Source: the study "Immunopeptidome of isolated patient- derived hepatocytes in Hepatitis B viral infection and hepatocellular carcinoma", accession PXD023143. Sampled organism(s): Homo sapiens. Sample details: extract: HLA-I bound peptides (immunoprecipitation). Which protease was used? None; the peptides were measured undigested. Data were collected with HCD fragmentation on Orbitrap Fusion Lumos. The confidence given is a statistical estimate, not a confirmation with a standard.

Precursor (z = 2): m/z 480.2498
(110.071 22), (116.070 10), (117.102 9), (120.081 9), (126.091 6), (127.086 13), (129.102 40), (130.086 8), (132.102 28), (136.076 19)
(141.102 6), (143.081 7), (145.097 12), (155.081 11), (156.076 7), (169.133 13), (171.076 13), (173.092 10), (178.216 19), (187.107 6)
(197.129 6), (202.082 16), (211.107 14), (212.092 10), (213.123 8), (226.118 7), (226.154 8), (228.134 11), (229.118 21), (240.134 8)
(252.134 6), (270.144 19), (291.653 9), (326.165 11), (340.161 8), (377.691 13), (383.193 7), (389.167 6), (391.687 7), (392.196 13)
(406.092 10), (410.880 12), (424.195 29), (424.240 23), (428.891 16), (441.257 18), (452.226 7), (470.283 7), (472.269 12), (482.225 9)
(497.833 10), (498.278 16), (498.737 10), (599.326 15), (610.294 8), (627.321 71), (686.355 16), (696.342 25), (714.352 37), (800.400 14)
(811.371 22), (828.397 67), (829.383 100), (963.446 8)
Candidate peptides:
1. GRLNGESNL	95%
Mods: none; Chemical formula: C38H66N14O15; Bonds covered: 5 of 8; Protein's organism: Homo sapiens; Measured neutral mass: 958.485 Da; Order not fixed by the main ion series: G1-N4
Peak assignments: 132.102 y1 +L | 441.257 b4 | 498.278 b5 +G | 627.321 b6 +E | 714.352 b7 +S | 828.397 b8 +N | 228.134 y2-H2O | 229.118 y2-NH3 | 610.294 b6-NH3 | 696.342 b7-H2O | 811.371 b8-NH3 | 470.283 a5 | 599.326 a6 | 686.355 a7 | 800.400 a8